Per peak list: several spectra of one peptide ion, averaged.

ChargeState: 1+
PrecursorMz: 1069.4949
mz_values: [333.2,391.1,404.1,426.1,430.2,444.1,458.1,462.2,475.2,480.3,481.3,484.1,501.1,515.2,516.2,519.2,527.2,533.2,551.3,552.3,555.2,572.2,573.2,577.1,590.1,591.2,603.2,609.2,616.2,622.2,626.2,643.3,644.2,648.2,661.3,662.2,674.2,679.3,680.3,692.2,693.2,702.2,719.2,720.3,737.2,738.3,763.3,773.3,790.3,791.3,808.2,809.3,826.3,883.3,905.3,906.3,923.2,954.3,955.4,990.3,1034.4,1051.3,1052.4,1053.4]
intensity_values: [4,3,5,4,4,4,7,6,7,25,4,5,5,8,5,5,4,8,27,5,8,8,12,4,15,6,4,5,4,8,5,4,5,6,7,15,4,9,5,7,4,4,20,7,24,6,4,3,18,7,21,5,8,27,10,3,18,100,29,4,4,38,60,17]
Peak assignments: 954.3 = y9 | 1052.4 = precursor-NH3 | 1051.3 = precursor-H2O | 955.4 = y9 isotope | 551.3 = y5 | 883.3 = y8 | 737.2 = b7 | 808.2 = b8 | 719.2 = b7-H2O | 790.3 = b8-H2O | 923.2 = b9 | 590.1 = b6 | 662.2 = y6-NH3 | 905.3 = b9-H2O | 679.3 = y6 | 826.3 = y7 | 572.2 = b6-H2O | 791.3 = b8-H2O isotope | 720.3 = b7-H2O isotope | 738.3 = b7 isotope | 591.2 = b6 isotope | 552.3 = y5 isotope | 501.1 = b5-H2O | 809.3 = b8 isotope | 906.3 = b9-H2O isotope
What it could be:
#1 DAGFQAFADK	confident
Modified residues: none
Elemental formula: C48H68N12O16
Monoisotopic mass: 1068.4876 Da
Backbone bonds with an ion: 9 of 9
From protein: Elongation factor Ts (tsf, P0A6P1)
Residues whose order the peaks leave open: none

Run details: Taxonomy: Escherichia coli. The fragmentation method was CID. Expect fragment mass errors of up to 0.5 m/z.